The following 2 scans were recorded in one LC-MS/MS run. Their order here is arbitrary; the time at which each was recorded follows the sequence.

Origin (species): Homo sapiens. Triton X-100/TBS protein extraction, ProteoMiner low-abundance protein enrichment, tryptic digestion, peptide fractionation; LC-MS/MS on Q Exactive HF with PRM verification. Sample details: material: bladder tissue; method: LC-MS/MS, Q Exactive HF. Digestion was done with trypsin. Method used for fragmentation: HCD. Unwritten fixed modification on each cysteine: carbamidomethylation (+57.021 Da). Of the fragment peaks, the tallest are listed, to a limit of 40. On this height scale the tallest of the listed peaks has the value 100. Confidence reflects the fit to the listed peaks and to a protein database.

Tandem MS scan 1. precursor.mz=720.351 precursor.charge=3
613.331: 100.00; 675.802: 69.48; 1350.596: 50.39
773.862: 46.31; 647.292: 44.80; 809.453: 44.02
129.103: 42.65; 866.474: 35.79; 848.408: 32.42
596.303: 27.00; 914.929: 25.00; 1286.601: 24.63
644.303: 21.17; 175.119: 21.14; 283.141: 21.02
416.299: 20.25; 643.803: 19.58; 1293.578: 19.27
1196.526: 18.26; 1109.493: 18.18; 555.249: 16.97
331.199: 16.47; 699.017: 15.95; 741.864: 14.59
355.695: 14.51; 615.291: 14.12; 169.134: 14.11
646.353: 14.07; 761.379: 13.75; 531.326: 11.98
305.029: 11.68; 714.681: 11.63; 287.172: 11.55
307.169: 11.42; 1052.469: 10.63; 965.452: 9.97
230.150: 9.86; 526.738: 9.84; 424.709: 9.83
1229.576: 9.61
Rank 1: KTTPANPVGPSGGM[+15.9949]SDDDKIR [99%]
Peak identities: 613.331 b6, 675.802 y13++, 1350.596 y13, 773.862 y15++, 647.292 y12++, 809.453 b8, 866.474 b9, 848.408 y7, 596.303 b6-NH3, 914.929 y18++, 1286.601 y13-CH4SO, 644.303 y13-CH4SO++ M+1, 175.119 y1, 283.141 internal PAN, 416.299 y3, 643.803 y13-CH4SO++, 1293.578 y12, 1196.526 y11, 1109.493 y10, 555.249 y10++, 331.199 b3, 699.017 precursor-CH4SO+++, 741.864 y15-CH4SO++, 355.695 b7++, 615.291 y12-CH4SO++, 646.353 y5, 761.379 y6, 531.326 y4, 714.681 precursor-NH3+++, 307.169 b6++, 1052.469 y9, 965.452 y19++, 230.150 b2, 526.738 y9++, 424.709 y7++, 1229.576 y12-CH4SO
RT (min): 29.4

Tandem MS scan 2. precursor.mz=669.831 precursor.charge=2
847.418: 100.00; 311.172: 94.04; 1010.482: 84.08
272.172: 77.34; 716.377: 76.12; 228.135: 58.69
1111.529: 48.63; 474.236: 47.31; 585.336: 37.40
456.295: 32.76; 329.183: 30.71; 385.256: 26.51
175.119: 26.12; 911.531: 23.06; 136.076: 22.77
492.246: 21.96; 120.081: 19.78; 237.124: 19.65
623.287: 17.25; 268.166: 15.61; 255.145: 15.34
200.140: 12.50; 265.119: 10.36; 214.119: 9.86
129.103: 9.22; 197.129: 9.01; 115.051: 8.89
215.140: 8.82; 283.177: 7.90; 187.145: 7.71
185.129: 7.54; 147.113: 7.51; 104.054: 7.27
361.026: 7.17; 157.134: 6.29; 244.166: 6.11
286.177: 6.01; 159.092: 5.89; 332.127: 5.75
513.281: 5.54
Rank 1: [+43.0058]-ALTYMMEALPR [99%]
Peak identities: 847.418 y7, 311.172 b3-H2O, 1010.482 y8, 272.172 y2, 716.377 y6, 228.135 b2, 1111.529 y9, 474.236 b4-H2O, 585.336 y5, 456.295 y4, 329.183 b3, 385.256 y3, 175.119 y1, 136.076 immonium Y, 492.246 b4, 237.124 internal TY-CO, 623.287 b5, 255.145 y2-NH3, 200.140 a2, 265.119 internal TY, 197.129 internal LT-H2O, 115.051 b1, 215.140 internal LT, 187.145 internal LT-CO, 185.129 internal AL, 104.054 immonium M, 157.134 internal AL-CO, 332.127 internal MEA
RT (min): 107.2